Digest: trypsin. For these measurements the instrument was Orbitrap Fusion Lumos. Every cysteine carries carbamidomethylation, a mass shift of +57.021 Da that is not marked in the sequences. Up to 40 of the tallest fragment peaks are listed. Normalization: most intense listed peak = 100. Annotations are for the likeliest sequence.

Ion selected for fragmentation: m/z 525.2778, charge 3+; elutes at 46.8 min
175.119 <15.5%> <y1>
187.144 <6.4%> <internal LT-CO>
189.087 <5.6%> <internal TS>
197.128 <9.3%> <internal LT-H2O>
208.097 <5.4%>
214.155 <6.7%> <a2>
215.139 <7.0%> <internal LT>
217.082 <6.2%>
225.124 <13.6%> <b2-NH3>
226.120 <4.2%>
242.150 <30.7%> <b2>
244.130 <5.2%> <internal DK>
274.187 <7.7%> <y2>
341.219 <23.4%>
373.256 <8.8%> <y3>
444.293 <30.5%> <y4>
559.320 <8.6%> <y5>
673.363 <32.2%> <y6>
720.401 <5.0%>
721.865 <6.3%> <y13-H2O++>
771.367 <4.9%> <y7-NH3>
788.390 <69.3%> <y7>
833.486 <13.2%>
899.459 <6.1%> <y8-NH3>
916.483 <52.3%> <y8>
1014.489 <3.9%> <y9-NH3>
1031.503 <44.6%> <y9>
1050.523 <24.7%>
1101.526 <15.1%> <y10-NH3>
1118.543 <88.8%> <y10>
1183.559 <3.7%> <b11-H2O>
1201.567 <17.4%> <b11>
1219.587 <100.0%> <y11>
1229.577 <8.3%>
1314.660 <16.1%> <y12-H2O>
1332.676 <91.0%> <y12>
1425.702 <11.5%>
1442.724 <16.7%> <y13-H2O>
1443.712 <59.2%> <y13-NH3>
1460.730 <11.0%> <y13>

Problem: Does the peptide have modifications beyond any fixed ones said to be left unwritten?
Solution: No, none to report.

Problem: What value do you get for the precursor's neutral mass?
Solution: 1572.812 Da, found by subtracting 1.00728 from the m/z and multiplying the difference by 3.

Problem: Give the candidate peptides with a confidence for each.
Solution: IQLTSDKDNDAVVR [99%]

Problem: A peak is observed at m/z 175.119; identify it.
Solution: The ion observed at m/z 175.119 is y1. It represents the last residue (R), charge 1+.

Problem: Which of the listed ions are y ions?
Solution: y1, y2, y3, y4, y5, y6, y7, y8, y9, y10, y11, y12 and y13.

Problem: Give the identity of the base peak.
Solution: You are looking at y11 at m/z 1219.587, which corresponds to the last 11 residues (TSDKDNDAVVR), charge 1+.